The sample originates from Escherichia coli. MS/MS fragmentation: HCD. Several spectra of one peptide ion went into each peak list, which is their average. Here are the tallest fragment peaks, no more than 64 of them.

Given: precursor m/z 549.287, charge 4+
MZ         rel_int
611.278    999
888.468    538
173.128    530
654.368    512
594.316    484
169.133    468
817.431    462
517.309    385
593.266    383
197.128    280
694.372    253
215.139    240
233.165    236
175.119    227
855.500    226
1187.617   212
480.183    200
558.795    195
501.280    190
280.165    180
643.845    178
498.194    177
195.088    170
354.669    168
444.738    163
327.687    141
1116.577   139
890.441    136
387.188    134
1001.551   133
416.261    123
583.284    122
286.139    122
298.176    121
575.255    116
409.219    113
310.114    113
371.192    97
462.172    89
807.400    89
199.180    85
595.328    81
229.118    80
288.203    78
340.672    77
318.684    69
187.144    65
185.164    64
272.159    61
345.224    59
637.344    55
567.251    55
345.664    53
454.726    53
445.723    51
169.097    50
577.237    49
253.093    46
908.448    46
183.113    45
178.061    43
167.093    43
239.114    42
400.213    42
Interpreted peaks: 167.093 -> a2; 169.133 -> PV-CO internal; 175.119 -> y1; 187.144 -> TL-CO internal; 195.088 -> b2; 197.128 -> PV internal; 215.139 -> TL internal; 229.118 -> DI internal; 239.114 -> HT internal; 253.093 -> HD internal; 272.159 -> TVA internal; 280.165 -> PVT-H2O internal; 286.139 -> VAD internal; 298.176 -> PVT internal; 310.114 -> b3; 318.684 -> y6-H2O^2; 327.687 -> y6^2; 345.224 -> y3; 345.664 -> b7-H2O^2; 354.669 -> b7^2; 371.192 -> ADIA internal; 387.188 -> TVAD internal; 400.213 -> y7-H2O^2; 409.219 -> y7^2; 416.261 -> y4; 444.738 -> y8^2; 445.723 -> b9-H2O^2; 454.726 -> b9^2; 480.183 -> b5-H2O; 498.194 -> b5; 501.280 -> y9^2; 517.309 -> y5; 558.795 -> y10^2; 583.284 -> a6; 593.266 -> b6-H2O; 594.316 -> y11^2; 611.278 -> b6; 637.344 -> y6-NH3; 643.845 -> y12^2; 654.368 -> y6; 694.372 -> y13^2; 807.400 -> b8; 817.431 -> y7; 888.468 -> y8; 890.441 -> b9-H2O; 908.448 -> b9; 1001.551 -> y9; 1116.577 -> y10; 1187.617 -> y11
Candidate sequences:
* GHDSTLPVTVADIAYHTAAVR | confident
Mods: none; Molecular formula: C96H152N28O31; Matched intensity: 84%; Source protein: 3-methyl-2-oxobutanoate hydroxymethyltransferase (panB, P31057); Location: 53-73